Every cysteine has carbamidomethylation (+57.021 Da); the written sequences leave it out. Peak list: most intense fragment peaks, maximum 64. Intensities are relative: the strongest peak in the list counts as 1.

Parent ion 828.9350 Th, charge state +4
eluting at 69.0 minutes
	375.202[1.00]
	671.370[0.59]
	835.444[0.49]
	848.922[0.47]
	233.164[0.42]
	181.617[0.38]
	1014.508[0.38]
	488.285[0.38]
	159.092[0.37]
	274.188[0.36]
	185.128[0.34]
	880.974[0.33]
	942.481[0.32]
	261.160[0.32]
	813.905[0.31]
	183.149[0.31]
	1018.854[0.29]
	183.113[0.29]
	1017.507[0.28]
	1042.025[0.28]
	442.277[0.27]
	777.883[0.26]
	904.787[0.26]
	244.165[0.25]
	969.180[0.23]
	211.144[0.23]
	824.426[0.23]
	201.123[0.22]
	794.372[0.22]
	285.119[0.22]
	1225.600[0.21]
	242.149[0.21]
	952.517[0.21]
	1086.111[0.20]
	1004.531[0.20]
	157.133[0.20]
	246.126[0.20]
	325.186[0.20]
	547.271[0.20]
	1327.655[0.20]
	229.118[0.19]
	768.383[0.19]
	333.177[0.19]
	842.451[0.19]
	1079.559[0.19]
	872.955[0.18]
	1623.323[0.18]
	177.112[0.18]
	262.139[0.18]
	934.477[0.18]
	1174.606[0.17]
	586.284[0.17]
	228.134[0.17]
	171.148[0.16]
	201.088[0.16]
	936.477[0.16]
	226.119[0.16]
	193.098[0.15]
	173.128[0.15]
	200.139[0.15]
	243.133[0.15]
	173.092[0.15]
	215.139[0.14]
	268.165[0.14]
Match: LFNLIASKQTNLCLAADLTHADEILDVADK
Est. probability: 0.90
Chemical formula: C145H238N38O48S
Monoisotopic mass: 3311.7071 Da
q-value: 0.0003
From protein: Uridine 5'-monophosphate synthase (r-l, Q01637)
Location: 249-278
Measured neutral mass: 3311.711 Da
Identified fragments:
m/z 262.139: y2
m/z 333.177: y3
m/z 547.271: y5
m/z 1017.507: y9
m/z 1225.600: y11
m/z 777.883: y14(2+)
m/z 848.922: y16(2+)
m/z 1042.025: y19(2+)
m/z 904.787: y25(3+)
m/z 942.481: y26(3+)
m/z 261.160: b2
m/z 375.202: b3
m/z 488.285: b4
m/z 233.164: a2
m/z 824.426: parent-H2O(4+)

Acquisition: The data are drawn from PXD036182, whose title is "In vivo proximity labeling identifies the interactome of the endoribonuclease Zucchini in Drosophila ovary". The sample analysed here came from Drosophila melanogaster. Sample conditions: material: ovary; extract: streptavidin-enriched biotinylated peptides. Proteolysis was carried out with trypsin. These are HCD spectra acquired on Orbitrap Eclipse.